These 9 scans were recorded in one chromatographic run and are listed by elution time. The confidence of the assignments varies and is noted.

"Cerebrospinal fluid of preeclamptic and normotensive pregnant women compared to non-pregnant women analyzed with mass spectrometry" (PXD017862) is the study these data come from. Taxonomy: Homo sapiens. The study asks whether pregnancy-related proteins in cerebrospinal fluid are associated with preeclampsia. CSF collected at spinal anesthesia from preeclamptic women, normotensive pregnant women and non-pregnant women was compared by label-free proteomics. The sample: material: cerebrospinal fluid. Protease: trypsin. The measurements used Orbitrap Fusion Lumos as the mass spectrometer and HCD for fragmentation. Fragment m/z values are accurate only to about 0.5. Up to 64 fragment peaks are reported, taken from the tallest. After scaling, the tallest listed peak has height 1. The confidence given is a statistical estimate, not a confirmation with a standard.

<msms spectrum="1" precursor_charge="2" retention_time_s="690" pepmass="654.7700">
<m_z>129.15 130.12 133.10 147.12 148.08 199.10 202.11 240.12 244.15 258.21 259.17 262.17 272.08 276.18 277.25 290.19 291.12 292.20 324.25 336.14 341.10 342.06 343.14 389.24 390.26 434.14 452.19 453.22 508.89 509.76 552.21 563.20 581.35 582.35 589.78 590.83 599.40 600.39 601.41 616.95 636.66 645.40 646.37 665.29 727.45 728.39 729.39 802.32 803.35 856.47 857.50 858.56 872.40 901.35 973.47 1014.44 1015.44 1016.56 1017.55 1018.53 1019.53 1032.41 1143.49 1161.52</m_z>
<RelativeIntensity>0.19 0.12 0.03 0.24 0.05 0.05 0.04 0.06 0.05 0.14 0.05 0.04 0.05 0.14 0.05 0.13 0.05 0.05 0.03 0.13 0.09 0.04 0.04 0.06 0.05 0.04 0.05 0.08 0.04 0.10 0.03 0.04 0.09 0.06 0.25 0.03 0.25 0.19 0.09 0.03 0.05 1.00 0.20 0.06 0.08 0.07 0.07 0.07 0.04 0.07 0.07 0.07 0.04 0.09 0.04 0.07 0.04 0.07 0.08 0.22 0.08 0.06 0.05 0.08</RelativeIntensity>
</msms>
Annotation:
- 336.14: y2 +C(cam)R(cit)
- 552.21: y4 +TD
- 665.29: y5 +I
- 802.32: y6 +H
- 202.11: b2 +SN
- 858.56: b8
- 973.47: b9 +D
- 434.14: y3-NH3
- 272.08: b3-NH3
- 645.40: precursor-H2O++
- 803.35: y6 iso1
Peptide: SNSSMHITDC(cam)R(cit)
Confidence: 45%
Runners-up: something else 55%
Neutral mass: 1307.525 Da

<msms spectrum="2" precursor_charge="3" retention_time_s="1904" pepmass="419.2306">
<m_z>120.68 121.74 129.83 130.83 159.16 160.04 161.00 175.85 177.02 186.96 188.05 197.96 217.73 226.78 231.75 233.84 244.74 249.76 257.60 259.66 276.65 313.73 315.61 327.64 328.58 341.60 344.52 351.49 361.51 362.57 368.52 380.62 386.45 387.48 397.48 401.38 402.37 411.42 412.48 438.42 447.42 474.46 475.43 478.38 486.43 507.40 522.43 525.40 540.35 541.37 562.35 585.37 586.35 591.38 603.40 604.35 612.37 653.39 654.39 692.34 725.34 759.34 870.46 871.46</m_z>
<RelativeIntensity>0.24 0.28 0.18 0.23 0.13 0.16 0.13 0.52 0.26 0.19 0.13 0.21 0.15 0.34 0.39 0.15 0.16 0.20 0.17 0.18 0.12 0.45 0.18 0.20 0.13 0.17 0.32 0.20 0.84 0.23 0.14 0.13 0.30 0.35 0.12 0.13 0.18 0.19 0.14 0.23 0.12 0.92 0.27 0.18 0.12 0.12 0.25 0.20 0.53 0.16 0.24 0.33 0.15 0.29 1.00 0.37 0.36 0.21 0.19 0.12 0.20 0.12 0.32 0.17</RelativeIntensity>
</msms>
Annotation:
- 361.51: y2 +WR
- 474.46: y3 +I
- 603.40: y4 +Q(deam)
- 387.48: y6++ +GL
- 870.46: y7 +P
- 386.45: b4
- 540.35: b6 +PG
- 653.39: b7 +L
- 327.64: b7++
- 585.37: y4-H2O
- 159.16: immonium W
- 362.57: y2 iso1
- 475.43: y3 iso1
- 586.35: y4-H2O iso1
- 604.35: y4 iso1
- 871.46: y7 iso1
Peptide: AGKEPGLQ(deam)IWR
Confidence: 85%
Runners-up: something else 15%
Formula: C57H90N16O16
Mass error: -1.7 ppm
Matched intensity: 39%
Neutral mass: 1254.670 Da

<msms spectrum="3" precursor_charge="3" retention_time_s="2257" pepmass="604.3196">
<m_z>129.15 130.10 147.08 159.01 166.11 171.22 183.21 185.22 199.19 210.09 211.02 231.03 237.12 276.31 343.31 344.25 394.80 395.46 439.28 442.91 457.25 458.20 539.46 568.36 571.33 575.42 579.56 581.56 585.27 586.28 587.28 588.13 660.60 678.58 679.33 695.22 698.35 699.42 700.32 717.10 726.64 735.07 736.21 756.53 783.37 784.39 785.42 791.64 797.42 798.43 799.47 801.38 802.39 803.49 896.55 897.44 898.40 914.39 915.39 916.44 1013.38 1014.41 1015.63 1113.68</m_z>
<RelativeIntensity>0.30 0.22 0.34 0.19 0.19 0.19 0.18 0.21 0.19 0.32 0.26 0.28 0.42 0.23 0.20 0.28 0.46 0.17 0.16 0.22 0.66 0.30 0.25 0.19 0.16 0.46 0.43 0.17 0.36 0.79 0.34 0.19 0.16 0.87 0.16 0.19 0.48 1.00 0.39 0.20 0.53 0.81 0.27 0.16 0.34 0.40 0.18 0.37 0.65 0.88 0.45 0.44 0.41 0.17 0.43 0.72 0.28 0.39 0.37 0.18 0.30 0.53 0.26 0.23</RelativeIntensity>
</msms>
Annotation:
- 343.31: y3 +PAR
- 457.25: y4 +N
- 585.27: y5 +Q
- 698.35: y6 +I
- 797.42: y7 +V
- 896.55: y8 +V
- 1014.41: b9
- 735.07: b13++
- 783.37: b14++ +P
- 439.28: y4-H2O
- 568.36: y11-H2O++ or y5-NH3
Peptide: LHQ(deam)YDGSIVVIQNPAR
Confidence: 85%
Runners-up: something else 15%
Formula: C80H127N23O25
Mass error: -0.2 ppm
Matched intensity: 21%
Species: Homo sapiens
Neutral mass: 1809.937 Da

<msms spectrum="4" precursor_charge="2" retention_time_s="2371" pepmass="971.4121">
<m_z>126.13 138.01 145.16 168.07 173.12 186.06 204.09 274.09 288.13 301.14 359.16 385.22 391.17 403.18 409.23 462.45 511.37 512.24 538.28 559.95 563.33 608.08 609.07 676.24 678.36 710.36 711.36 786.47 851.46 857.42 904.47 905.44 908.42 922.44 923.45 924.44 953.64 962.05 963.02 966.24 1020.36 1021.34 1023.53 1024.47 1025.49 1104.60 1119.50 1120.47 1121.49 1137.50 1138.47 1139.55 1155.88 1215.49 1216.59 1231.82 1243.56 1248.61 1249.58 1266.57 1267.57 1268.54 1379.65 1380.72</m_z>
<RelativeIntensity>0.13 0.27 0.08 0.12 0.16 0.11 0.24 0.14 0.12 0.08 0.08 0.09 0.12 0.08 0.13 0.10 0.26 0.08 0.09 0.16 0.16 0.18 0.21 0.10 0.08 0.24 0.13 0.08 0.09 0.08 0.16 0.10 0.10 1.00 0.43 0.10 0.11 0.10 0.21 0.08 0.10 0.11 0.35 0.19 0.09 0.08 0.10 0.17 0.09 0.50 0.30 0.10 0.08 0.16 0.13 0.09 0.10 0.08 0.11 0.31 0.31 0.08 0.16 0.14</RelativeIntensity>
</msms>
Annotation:
- 409.23: y3 +FSR
- 538.28: y4 +E
- 710.36: y6 +TA
- 922.44: y8 +PD
- 1023.53: y9 +T
- 1137.50: y10 +N
- 1266.57: y11 +E
- 1379.65: y12 +L
- 173.12: b2 +TA
- 288.13: b3 +D
- 403.18: b4 +D
- 563.33: b6 +GC
- 676.24: b7 +L
- 1020.36: b10 +ENT
- 391.17: y3-H2O
- 904.47: y8-H2O
- 1119.50: y10-H2O
- 1120.47: y10-NH3
- 1248.61: y11-H2O
- 1249.58: y11-NH3
- 385.22: b4-H2O
- 1215.49: b12-NH3
- 145.16: a2
- 711.36: y6 iso1
- 923.45: y8 iso1
- 1024.47: y9 iso1
- 1121.49: y10-NH3 iso1
- 1138.47: y10 iso1
- 1216.59: b12-NH3 iso1
- 1267.57: y11 iso1
- 1380.72: y12 iso1
Peptide: TADDGCLENTPDTAEFSR
Confidence: 99%
Formula: C78H120N22O34S
Mass error: +2.0 ppm
Matched intensity: 61%
Species: Homo sapiens
Neutral mass: 1940.810 Da

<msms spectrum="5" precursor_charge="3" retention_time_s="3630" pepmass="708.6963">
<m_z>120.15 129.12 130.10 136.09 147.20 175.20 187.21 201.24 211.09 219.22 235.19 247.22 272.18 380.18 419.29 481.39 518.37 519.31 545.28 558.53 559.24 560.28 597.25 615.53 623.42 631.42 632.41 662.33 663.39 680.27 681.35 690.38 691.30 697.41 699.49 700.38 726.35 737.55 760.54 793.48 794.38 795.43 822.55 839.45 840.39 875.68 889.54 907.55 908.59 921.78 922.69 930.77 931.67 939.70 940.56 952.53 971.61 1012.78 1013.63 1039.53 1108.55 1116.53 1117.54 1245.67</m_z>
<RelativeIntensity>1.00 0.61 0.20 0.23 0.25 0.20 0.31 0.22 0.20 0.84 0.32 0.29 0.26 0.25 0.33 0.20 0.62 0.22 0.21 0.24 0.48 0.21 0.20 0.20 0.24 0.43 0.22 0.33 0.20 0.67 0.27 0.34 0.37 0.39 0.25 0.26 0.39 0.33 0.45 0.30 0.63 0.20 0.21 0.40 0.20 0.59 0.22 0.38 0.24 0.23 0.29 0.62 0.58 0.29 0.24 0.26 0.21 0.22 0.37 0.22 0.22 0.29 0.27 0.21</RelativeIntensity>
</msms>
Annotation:
- 147.20: y1 +K
- 1108.55: y9
- 1245.67: y10 +H
- 680.27: y11++ +L
- 737.55: y12++ +D
- 794.38: y13++ +I
- 875.68: y14++ +Y
- 939.70: y15++ +Q
- 247.22: b2 +VF
- 129.12: y1-H2O
- 219.22: a2
- 623.42: y10++ or a5
- 120.15: immonium F
- 136.09: immonium Y
Peptide: VFQYIDLHQDEFVQ(deam)TLK
Confidence: 55%
Runners-up: VFQYIDLHQ(deam)DEFVQTLK 40%
The site of the modification is ambiguous.
Species: Homo sapiens
Neutral mass: 2123.067 Da

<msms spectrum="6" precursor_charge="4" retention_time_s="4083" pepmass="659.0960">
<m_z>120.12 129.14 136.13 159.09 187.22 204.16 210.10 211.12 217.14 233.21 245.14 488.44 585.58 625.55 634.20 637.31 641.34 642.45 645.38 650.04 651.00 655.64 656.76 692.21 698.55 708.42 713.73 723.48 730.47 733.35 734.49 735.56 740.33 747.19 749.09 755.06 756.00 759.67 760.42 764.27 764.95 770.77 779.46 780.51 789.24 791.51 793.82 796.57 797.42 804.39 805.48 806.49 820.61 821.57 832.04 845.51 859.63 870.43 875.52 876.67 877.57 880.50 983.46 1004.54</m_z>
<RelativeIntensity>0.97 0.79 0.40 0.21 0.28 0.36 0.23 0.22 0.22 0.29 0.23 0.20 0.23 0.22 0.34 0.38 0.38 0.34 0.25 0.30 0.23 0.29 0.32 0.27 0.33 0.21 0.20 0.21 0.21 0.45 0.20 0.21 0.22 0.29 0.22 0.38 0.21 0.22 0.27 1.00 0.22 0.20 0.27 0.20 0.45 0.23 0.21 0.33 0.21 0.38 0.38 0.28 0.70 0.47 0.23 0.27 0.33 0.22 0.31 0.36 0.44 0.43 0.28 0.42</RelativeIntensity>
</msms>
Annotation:
- 204.16: y2 +GK
- 779.46: y7
- 820.61: y14++
- 733.35: b6
- 880.50: b7 +F
- 129.14: y1-H2O
- 245.14: b2-NH3
- 634.20: b5 or y16+++
- 692.21: y6 or b11++
- 747.19: y13++ or b12-H2O++
- 120.12: immonium F
- 734.49: b6 iso1
Peptide: FNKPFVFLM(ox)IEQNTKSPLFMGK via the M+1 peak
Confidence: 80%
Runners-up: FNKPFVFLMIEQ(deam)NTKSPLFM(ox)GK 5%; something else 15%
Species: Homo sapiens
Neutral mass: 2632.355 Da (M+1 peak)

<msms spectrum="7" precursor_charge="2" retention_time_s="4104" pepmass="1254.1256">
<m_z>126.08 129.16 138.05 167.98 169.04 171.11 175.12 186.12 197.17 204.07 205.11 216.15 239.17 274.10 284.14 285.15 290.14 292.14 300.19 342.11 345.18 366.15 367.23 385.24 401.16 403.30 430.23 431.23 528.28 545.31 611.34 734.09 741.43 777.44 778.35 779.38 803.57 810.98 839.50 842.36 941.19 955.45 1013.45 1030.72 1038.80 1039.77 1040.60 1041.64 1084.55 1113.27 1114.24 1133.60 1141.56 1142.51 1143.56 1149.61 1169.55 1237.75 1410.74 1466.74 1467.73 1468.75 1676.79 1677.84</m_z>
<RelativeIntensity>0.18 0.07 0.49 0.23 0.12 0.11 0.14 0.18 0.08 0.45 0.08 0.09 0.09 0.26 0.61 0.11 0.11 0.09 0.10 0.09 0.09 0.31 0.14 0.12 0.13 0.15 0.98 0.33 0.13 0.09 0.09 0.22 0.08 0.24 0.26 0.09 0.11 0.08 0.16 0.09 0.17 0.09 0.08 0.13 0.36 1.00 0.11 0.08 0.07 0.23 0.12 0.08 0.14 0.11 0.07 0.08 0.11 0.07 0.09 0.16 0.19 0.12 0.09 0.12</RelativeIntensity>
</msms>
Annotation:
- 175.12: y1 +R
- 430.23: y4 +PAS
- 545.31: y5 +D
- 842.36: y7 +C(cam)H
- 955.45: y8 +L
- 1084.55: y9 +E
- 1141.56: y10 +G
- 1466.74: y13 +PVE
- 734.09: y13++
- 1676.79: y15 +PL
- 1237.75: b11
- 1039.77: b18++
- 528.28: y5-NH3
- 803.57: a7
- 431.23: y4 iso1
- 1142.51: y10 iso1
Peptide: LLFPVC(cam)TPLPVEGELC(cam)HDPASR
Confidence: 90%
Formula: C111H175N29O33S2
Mass error: +0.7 ppm
Matched intensity: 33%
Species: Homo sapiens
Neutral mass: 2506.237 Da
Termini: one end was not made by the enzyme

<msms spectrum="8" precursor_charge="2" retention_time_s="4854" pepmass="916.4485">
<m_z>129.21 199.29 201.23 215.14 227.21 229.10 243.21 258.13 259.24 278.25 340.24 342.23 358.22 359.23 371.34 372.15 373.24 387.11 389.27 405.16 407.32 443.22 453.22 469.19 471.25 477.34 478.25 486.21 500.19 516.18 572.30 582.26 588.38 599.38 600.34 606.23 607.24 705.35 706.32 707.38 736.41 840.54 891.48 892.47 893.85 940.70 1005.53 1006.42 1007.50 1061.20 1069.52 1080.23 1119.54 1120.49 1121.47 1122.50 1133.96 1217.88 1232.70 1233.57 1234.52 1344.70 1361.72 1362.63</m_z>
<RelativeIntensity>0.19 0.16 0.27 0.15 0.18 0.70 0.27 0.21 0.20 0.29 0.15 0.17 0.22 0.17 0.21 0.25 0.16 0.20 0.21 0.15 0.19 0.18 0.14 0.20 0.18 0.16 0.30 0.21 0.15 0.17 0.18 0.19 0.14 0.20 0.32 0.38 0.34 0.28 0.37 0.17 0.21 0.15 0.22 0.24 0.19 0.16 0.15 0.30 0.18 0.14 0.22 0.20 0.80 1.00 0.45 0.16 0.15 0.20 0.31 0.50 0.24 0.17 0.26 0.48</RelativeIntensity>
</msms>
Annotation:
- 278.25: y2 +MK
- 407.32: y3 +Q(deam)
- 478.25: y4 +A
- 606.23: y5 +Q
- 705.35: y6 +V
- 891.48: y7 +W
- 1006.42: y8 +N(deam)
- 1120.49: y9 +N
- 1233.57: y10 +I
- 1362.63: y11 +E
- 229.10: b2 +LD
- 342.23: b3 +L
- 599.38: b5 +QE
- 389.27: y3-H2O
- 453.22: b4-NH3
- 582.26: b5-NH3
- 201.23: a2
- 1007.50: y8 iso1
- 1121.47: y9 iso1
- 1234.52: y10 iso1
Peptide: LDLQEINN(deam)WVQAQ(deam)MK
Confidence: 30%
Runners-up: LDLQEIN(deam)NWVQAQ(deam)MK 25%; LDLQ(deam)EINNWVQAQ(deam)MK 15%; LDLQEINNWVQ(deam)AQ(deam)MK 5%; something else 25%
The site of the modification is ambiguous.
Species: Homo sapiens
Neutral mass: 1830.882 Da

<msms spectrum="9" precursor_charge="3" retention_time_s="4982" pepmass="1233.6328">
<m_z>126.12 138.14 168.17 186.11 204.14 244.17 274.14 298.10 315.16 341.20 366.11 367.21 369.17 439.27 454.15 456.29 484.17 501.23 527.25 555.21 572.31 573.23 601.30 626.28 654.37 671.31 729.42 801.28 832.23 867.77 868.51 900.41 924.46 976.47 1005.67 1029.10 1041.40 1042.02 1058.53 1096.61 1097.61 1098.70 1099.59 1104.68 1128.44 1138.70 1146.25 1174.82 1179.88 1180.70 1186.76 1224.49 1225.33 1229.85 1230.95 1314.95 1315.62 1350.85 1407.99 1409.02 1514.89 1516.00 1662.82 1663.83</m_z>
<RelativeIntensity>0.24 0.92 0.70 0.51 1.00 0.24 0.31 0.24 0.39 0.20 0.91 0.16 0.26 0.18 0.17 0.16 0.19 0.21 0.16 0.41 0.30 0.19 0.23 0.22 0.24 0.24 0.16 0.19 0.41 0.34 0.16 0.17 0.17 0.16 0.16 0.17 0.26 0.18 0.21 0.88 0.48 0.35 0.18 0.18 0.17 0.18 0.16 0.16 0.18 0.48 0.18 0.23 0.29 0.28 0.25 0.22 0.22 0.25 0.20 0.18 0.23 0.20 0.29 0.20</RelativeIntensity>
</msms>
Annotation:
- 454.15: y4
- 601.30: y5 +F
- 801.28: y7 +AE
- 900.41: y8 +V
- 1096.61: y10 +PV
- 1662.82: y15
- 832.23: y15++
- 867.77: y16++ +A
- 924.46: y17++ +L
- 1005.67: y18++ +Y
- 1041.40: y19++ +A
- 1229.85: y22++ +VYD
- 1314.95: y24++ +GL
- 1407.99: y26++ +DA
- 1514.89: y28++ +TL
- 186.11: b2 +AN
- 315.16: b3 +E
- 501.23: b5 +AD
- 572.31: b6 +A
- 671.31: b7 +V
- 1128.44: b12
- 1350.85: b26++
- 274.14: y3-NH3
- 168.17: b2-H2O
- 298.10: b3-NH3
- 369.17: b4-NH3
- 484.17: b5-NH3
- 555.21: b6-NH3
- 654.37: b7-NH3
- 868.51: b9-NH3
- 1058.53: b21-H2O++
- 1224.49: b13-NH3 or y11
- 1097.61: y10 iso1
- 1663.83: y15 iso1
Peptide: ANEADAVTLDAGLVYDAYLAPNNLKPVVAEFYGSK
Confidence: 90%
Formula: C168H256N40O54
Mass error: +6.8 ppm
Matched intensity: 54%
Species: Homo sapiens
Neutral mass: 3697.877 Da
Termini: one end was not made by the enzyme